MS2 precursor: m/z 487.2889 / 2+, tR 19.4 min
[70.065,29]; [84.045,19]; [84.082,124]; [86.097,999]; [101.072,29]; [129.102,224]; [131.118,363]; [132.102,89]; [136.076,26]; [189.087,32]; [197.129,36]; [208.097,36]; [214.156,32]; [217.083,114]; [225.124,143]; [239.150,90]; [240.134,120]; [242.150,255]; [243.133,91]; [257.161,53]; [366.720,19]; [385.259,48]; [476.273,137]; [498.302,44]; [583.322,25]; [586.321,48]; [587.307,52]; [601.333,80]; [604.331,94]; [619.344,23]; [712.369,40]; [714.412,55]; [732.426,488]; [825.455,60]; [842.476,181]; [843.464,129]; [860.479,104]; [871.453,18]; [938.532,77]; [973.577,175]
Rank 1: LQKQKSEL
ID confidence: high, 99%
Other possibilities: none
Mods: none
Formula: C42H76N12O14
Calculated monoisotopic mass: 972.5604 Da
Error: +2.9 ppm
Backbone bonds with an ion: 5 of 7
Order not fixed by the main ion series: K5-E7
What each peak is: 132.102 is y1, 476.273 is y4, 604.331 is y5, 732.426 is y6, 366.720 is y6^2+, 860.479 is y7, 242.150 is b2, 498.302 is b4, 842.476 is b7, 243.133 is y2-H2O, 586.321 is y5-H2O, 587.307 is y5-NH3, 714.412 is y6-H2O, 843.464 is y7-NH3, 225.124 is b2-NH3, 825.455 is b7-NH3, 214.156 is a2, 189.087 is SE-CO internal, 217.083 is SE internal, 257.161 is QK internal, 385.259 is KQK internal, 84.045 is Imm-E-H2O, 84.082 is Imm-K-NH3, 86.097 is Imm-L/I, 101.072 is Imm-Q

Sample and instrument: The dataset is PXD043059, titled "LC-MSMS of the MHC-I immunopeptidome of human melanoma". The sample originates from Homo sapiens. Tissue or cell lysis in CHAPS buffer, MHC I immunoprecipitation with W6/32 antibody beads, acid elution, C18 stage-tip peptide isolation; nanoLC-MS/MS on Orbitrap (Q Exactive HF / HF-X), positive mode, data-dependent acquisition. Conditions of this sample: extract: MHC class I immunoprecipitated peptides. Measurement was carried out with no protease digestion.